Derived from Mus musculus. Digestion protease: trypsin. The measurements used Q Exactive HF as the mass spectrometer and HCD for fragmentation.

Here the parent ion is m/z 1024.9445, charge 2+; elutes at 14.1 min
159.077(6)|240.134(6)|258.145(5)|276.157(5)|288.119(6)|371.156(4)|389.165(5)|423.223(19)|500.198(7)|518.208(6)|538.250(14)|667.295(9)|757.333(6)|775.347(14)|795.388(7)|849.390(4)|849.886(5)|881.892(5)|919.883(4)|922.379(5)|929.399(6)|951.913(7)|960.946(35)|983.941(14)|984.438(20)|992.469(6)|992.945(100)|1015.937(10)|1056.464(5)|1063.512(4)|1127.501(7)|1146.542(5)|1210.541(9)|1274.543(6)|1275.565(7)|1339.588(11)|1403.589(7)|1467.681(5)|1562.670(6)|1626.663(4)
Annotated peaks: y2 at 276.16, y3 at 423.22, y4 at 538.25, y5 at 667.30, y6 at 795.39, y8 at 1056.46, y9 at 1127.50, y10 at 1274.54, y11 at 1403.59, b2 at 159.08, b3 at 288.12, b4 at 389.17, b5 at 518.21, b7 at 775.35, b8 at 922.38, b14 at 1626.66, y2-18 at 258.15, y8-64 at 992.47, y9-64 at 1063.51, y10-64 at 1210.54, y11-64 at 1339.59, y12-64 at 1467.68, b4-18 at 371.16, b5-18 at 500.20, b7-18 at 757.33, b14-64 at 1562.67, parent-64^2+ at 992.95, parent-18^2+ at 1015.94
Best hit: SAETEKEM(+15.99)ANM(+15.99)KEDFEK
How sure: 0.99
Modified residues: oxidation on M8 and oxidation on M11
Calculated monoisotopic mass: 2047.8714 Da
Matched intensity: 72%
Bonds covered: 13 of 16
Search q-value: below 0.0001
Source protein: Myosin-4 (Myh4, Q5SX39)
Residues: 846-862
Precursor neutral mass: 2047.874 Da
Order taken from the database: S1-A2, N10-M11, E16-K17